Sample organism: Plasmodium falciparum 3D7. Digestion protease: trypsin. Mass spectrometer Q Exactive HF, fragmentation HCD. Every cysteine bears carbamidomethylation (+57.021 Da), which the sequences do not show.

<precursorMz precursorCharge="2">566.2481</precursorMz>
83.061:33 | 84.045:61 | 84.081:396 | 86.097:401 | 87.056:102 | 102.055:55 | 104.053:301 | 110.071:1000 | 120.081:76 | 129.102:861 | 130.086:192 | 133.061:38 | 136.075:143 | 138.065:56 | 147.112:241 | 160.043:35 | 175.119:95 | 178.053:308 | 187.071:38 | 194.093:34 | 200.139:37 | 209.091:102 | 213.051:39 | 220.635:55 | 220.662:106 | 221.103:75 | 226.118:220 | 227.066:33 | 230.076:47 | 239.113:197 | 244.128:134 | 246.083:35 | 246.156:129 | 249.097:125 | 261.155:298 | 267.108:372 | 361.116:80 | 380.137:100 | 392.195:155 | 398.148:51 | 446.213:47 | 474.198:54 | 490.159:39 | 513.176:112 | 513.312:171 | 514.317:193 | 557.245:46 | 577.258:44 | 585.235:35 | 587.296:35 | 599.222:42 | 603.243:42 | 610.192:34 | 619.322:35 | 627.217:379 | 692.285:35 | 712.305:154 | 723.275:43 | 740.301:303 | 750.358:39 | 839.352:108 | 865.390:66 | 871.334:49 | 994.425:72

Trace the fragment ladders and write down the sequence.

Taking the precursor at m/z 566.2481 with its charge of 2+, we get a neutral mass of 1130.482 Da.

y ions: C-terminus first, starting mass water plus a proton (19.018):
y1 147.112: +128.094 = K
y2 261.155: +114.043 = N
y3 392.195: +131.040 = M
y5 619.322: +227.127 = a mass that would fit A + R, or L/I + N, or Q + V
y7 865.390: +246.068 = a mass that would fit D + M
y8 994.425: +129.035 = E
End of the y ladder to MH+: 137.06 = H

b ladder as read from the N-terminus, with a proton (1.007) as the base:
b2 267.108: +266.101 = a mass that would fit E + H
b3 398.148: +131.040 = M
b4 513.176: +115.028 = D
b5 627.217: +114.041 = N
b6 740.301: +113.084 = L/I
b7 871.334: +131.033 = M
From the final b ion to the whole peptide (MH+ minus water): 242.14 = a mass that would fit E + L/I, or K + N

The sequence assigned to this spectrum is HEMDNIMNK, and its computed mass is 1130.485 Da. The ladders do not distinguish L from I.

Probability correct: 99%
Peak labels: y1+ at 147.11, y2+ at 261.16, y3+ at 392.20, y5+ at 619.32, y7+ at 865.39, y8+ at 994.43, b2+ at 267.11, b3+ at 398.15, b4+ at 513.18, b5+ at 627.22, b6+ at 740.30, b7+ at 871.33, y1-H2O+ at 129.10, y1-NH3+ at 130.09, y2-NH3+ at 244.13, b2-H2O+ at 249.10, b3-H2O+ at 380.14, b5-NH3+ at 610.19, b6-NH3+ at 723.28, a2+ at 239.11, a5+ at 599.22, a6+ at 712.31, precursor-H2O++ at 557.25, internal DN at 230.08, internal MDN at 361.12, internal MDNI at 474.20, internal EMDN at 490.16, imm E-H2O at 84.05, imm K-NH3 at 84.08, imm L/I at 86.10, imm N at 87.06, imm E at 102.06, imm M at 104.05, imm H at 110.07